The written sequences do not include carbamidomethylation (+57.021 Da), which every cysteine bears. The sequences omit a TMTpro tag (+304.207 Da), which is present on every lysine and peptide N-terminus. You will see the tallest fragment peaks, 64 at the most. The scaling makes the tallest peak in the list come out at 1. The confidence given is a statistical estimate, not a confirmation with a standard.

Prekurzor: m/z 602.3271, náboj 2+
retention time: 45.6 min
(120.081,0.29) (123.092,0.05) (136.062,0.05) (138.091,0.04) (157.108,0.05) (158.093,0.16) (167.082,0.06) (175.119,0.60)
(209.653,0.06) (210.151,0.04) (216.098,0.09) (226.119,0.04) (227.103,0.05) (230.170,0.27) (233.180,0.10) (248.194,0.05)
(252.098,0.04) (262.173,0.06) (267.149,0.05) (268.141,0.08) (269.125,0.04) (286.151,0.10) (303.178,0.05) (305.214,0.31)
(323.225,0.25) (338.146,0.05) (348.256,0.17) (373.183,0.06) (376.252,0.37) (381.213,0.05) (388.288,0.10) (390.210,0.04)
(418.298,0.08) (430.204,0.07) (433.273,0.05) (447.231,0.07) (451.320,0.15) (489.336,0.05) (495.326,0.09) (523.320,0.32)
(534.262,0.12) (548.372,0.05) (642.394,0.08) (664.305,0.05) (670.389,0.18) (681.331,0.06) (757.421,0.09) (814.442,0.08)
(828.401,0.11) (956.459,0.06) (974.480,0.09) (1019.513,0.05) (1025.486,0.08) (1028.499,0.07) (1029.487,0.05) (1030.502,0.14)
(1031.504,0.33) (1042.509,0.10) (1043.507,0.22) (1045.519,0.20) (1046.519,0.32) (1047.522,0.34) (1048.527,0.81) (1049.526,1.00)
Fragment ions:
F immonium: 120.08
y1-H2O: 157.11
y1-NH3: 158.09
y1: 175.12
y2-NH3: 286.15
y2: 303.18
cleaved tag: 305.21
a1: 348.26
y3-NH3: 373.18
b1: 376.25
y3: 390.21
y4-NH3: 430.20
y4: 447.23
a2: 495.33
b2: 523.32
y5: 534.26
a3: 642.39
y6-NH3: 664.31
b3: 670.39
y6: 681.33
b4: 757.42
b5: 814.44
y7: 828.40
Sequences that fit:
1) AFFSGSQR | 99%
Chemical formula: C48[13C]7H83N13[15N]2O15 | Calculated monoisotopic mass: 1202.6369 Da | Mass error: +2.3 ppm | Bond coverage: 7 of 7 | Organism: Mus musculus | Order not shown by the fragments: none

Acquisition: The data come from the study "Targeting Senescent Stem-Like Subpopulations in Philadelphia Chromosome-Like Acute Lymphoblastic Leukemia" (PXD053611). Sample origin: Mus musculus. Cells were lysed, digested, desalted and labelled with TMT16, then pooled. The pool was separated by high-pH HPLC into 40 fractions concatenated to 20. Phosphopeptides were enriched with TiO2 and analysed on a Q Exactive HF. Experimental condition: run type: fraction series; material: leukemia cells from xenograft; health: CRLF2-rearranged Ph-like B-cell acute lymphoblastic leukemia; treatment: ruxolitinib in vivo; extract: TiO2 phosphopeptide enrichment; mixed channels: ruxolitinib 0, 3, 7, 28, 56 days in two xenograft models; fraction: 16. Digested with trypsin. The peptide ions were fragmented by HCD; the mass spectrometer was Q Exactive HF.